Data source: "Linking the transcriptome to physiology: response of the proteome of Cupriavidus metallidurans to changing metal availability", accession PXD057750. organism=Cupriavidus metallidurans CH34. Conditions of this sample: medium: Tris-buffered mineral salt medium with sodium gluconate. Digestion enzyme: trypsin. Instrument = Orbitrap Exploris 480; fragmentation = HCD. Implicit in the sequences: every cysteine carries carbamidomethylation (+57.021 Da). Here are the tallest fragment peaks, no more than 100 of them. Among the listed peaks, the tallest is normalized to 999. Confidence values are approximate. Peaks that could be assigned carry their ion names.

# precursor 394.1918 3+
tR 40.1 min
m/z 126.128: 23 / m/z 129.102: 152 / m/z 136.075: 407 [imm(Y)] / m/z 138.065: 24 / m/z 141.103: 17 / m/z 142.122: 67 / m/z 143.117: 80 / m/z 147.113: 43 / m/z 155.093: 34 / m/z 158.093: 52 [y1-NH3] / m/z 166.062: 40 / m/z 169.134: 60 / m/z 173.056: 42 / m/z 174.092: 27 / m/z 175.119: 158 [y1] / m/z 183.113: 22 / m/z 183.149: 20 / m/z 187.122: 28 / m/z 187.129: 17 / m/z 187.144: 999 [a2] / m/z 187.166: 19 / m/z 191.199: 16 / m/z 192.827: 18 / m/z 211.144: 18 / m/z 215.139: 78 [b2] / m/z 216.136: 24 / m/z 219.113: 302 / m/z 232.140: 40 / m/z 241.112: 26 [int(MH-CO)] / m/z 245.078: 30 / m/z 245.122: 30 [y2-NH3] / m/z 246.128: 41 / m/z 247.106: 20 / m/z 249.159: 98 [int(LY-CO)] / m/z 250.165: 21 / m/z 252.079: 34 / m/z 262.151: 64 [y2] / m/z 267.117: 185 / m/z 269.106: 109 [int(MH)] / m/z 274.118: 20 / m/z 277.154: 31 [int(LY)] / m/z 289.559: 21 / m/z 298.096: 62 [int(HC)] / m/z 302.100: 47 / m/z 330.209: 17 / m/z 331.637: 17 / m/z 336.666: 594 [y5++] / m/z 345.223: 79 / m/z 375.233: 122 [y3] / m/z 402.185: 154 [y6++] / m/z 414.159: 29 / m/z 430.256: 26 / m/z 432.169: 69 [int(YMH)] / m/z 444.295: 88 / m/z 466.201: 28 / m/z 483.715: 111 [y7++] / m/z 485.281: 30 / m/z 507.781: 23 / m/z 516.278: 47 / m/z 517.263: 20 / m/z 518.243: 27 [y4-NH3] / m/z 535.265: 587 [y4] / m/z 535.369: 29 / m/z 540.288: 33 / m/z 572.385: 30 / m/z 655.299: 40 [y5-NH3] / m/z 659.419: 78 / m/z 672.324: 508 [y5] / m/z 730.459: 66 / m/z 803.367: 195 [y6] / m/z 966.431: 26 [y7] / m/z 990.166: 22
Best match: TLYMHCLSR, very strong, 99%
Mods: only the fixed ones
Chemical formula: C50H81N15O14S2
Theoretical neutral mass: 1179.5529 Da
Mass error: +0.6 ppm
Explained intensity: 67%
Protein's organism: Cupriavidus metallidurans
Measured neutral mass: 1179.554 Da